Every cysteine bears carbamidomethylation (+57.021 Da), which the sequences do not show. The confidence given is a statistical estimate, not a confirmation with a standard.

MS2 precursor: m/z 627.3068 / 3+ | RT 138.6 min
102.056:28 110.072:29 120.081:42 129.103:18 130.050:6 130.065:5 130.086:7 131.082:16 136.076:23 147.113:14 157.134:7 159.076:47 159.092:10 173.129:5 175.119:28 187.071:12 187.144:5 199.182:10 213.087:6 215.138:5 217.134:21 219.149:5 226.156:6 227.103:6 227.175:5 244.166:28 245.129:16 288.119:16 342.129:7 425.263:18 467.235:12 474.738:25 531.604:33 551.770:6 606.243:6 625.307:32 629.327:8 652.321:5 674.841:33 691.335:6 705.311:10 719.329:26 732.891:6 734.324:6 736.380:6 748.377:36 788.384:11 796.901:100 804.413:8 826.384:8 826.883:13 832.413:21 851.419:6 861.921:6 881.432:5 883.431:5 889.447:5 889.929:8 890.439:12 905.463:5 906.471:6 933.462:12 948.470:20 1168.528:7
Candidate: TGEPFVFNYREDLHR
How sure: 0.99
Competing matches: -
Chemical formula: C85H122N24O25; Error: -1.4 ppm; Intensity explained: 61%; Source protein: Cotranscriptional regulator ARB2A (ARB2A, Q8WUF8); Residues: 78-92; Neutral mass: 1878.899 Da; Residues whose order the peaks leave open: N8-D12, L13-H14
Peak assignments:
102.056 28 imm. E
110.072 29 imm. H
120.081 42 imm. F
129.103 18 unknown
130.050 6 unknown
130.065 5 unknown
130.086 7 unknown
131.082 16 a2
136.076 23 imm. Y
147.113 14 unknown
157.134 7 unknown
159.076 47 b2
159.092 10 unknown
173.129 5 unknown
175.119 28 y1
187.071 12 internal GE
187.144 5 unknown
199.182 10 unknown
213.087 6 unknown
215.138 5 unknown
217.134 21 internal PF-CO
219.149 5 unknown
226.156 6 unknown
227.103 6 internal EP
227.175 5 unknown
244.166 28 unknown
245.129 16 internal PF
288.119 16 b3
342.129 7 unknown
425.263 18 y3
467.235 12 unknown
474.738 25 unknown
531.604 33 y12^3
551.770 6 y8^2
606.243 6 unknown
625.307 32 y9^2
629.327 8 unknown
652.321 5 unknown
674.841 33 y10^2
691.335 6 unknown
705.311 10 unknown
719.329 26 b12-H2O^2
732.891 6 unknown
734.324 6 unknown
736.380 6 unknown
748.377 36 y11^2
788.384 11 y12-NH3^2
796.901 100 y12^2
804.413 8 unknown
826.384 8 unknown
826.883 13 unknown
832.413 21 unknown
851.419 6 unknown
861.921 6 unknown
881.432 5 unknown
883.431 5 unknown
889.447 5 unknown
889.929 8 y14^2
890.439 12 unknown
905.463 5 unknown
906.471 6 unknown
933.462 12 unknown
948.470 20 unknown
1168.528 7 unknown

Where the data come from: The sample comes from Homo sapiens. Experimental condition: material: cells; extract: HLA class I bound peptides (immunoprecipitation); fraction: SCX fraction 3. Fragmentation was done with HCD.